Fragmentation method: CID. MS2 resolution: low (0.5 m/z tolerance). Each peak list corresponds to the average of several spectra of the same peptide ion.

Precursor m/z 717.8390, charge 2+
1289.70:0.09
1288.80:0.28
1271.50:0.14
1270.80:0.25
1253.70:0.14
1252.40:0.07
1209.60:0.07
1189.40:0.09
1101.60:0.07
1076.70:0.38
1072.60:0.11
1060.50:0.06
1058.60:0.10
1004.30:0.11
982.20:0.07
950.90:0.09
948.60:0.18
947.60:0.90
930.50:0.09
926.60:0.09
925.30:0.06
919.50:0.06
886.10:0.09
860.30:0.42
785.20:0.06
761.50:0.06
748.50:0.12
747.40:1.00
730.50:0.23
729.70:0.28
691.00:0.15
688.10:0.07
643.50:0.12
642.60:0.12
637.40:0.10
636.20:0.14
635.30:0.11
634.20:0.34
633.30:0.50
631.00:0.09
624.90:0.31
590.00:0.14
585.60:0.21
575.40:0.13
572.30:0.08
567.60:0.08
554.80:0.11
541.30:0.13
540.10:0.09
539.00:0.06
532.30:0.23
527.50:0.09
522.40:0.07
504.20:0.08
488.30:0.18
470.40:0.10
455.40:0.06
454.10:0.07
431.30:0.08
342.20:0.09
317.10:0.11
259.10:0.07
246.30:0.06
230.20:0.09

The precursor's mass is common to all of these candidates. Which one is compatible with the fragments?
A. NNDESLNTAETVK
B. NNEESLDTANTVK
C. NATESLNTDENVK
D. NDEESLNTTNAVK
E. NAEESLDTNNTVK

Best fit: D
The matched b and y ions number 3 for A, 10 for B, 5 for C, 17 for D and 6 for E.

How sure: 0.99
Assigned peaks:
- b2, 230.20
- y2, 246.30
- y3, 317.10
- b3-NH3, 342.20
- y4, 431.30
- b4-H2O, 470.40
- b4, 488.30
- y5, 532.30
- y10++, 539.00
- b5, 575.40
- y6, 633.30
- y7, 747.40
- y7 isotope, 748.50
- b7-NH3, 785.20
- y8, 860.30
- y9-NH3, 930.50
- y9, 947.60
- y9 isotope, 948.60
- b9, 1004.30
- y10-H2O, 1058.60
- y10, 1076.70
- b10-NH3, 1101.60
- b11, 1189.40
- b12-NH3, 1271.50
- b12, 1288.80
- b12 isotope, 1289.70